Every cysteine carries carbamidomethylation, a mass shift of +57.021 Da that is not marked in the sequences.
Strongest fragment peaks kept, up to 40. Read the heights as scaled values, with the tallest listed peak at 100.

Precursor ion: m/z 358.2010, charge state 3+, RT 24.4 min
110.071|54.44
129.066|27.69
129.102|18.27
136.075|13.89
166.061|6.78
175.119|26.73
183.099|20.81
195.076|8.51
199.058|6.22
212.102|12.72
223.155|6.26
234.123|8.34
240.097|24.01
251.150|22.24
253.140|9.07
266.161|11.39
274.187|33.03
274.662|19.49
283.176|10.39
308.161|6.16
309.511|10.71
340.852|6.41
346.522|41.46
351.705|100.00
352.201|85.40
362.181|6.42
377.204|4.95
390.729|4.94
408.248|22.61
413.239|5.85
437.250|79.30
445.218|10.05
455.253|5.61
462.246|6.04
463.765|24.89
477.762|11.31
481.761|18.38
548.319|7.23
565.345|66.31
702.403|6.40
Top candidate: EQLHKYVR
Certainty: 0.99
PTMs: none
Formula: C48H77N15O13
Calculated monoisotopic mass: 1071.5825 Da
Bonds covered: 6 of 7
Protein: Nuclear distribution protein nudE-like 1 (NDEL1, Q9GZM8)
Residues: 109-116
Protein's organism: Homo sapiens
Observed mass: 1071.581 Da
Order not shown by the fragments: E1-Q2
Peak annotations:
- y1, 175.119
- y2, 274.187
- y3, 437.250
- y4, 565.345
- y4^2, 283.176
- y5, 702.403
- y5^2, 351.705
- y6^2, 408.248
- y4-NH3, 548.319
- y4-NH3^2, 274.662
- y7-NH3^2, 463.765
- b2-H2O, 240.097
- p-H2O^3, 352.201
- LH-CO internal, 223.155
- LH internal, 251.150
- HK internal, 266.161
- imm. H, 110.071
- imm. Y, 136.075

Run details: The sample was taken from Homo sapiens. Digested with trypsin. Fragmentation = HCD.